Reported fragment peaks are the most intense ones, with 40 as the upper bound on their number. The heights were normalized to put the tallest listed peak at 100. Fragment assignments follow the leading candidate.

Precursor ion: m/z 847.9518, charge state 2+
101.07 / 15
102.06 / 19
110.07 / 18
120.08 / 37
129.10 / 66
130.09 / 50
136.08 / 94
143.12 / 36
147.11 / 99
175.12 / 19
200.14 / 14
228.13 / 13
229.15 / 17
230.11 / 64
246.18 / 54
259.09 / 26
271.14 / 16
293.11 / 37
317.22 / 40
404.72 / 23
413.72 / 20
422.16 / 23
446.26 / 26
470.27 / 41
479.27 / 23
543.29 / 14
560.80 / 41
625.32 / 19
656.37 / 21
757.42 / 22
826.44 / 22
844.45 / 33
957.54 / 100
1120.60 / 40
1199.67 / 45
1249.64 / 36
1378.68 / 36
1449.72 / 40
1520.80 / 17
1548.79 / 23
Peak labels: y1 +K 147.11, y2 +V 246.18, y3 +A 317.22, y4 +E 446.26, b4 543.29, b5 +L 656.37, b6 +T 757.42, b7 +S 844.45, b8 +L 957.54, b8(2+) 479.27, b9 +Y 1120.60, b9(2+) 560.80, b10 +E 1249.64, b10(2+) 625.32, b11 +E 1378.68, b12 +A 1449.72, b13 +V 1548.79, y1-H2O 129.10, y1-NH3 130.09, y2-NH3 229.15, y13-H2O 1520.80, b7-H2O 826.44, b7-H2O(2+) 413.72, b8-H2O(2+) 470.27, internal-EE 259.09, internal-YE 293.11, internal-YEE 422.16, imm E 102.06, imm Y 136.08
First choice: RTE(cam)VLTSLYEEAVK
Confidence: 50%
Runners-up: -

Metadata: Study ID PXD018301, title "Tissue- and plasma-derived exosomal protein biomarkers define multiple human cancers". Species in the dataset: Homo sapiens and Mus musculus. The study profiles the proteome of exosomes and exomeres from cancer cell lines, tissue explants, plasma and other bodily fluids to find pan-exosome markers and cancer-specific exosomal protein biomarkers. Sample details: strain: 4T1 (breast cancer cell line); material: exosomes from cell culture supernatant; extract: sequential ultracentrifugation, tryptic digest. Digest: trypsin. The spectra were recorded with HCD fragmentation.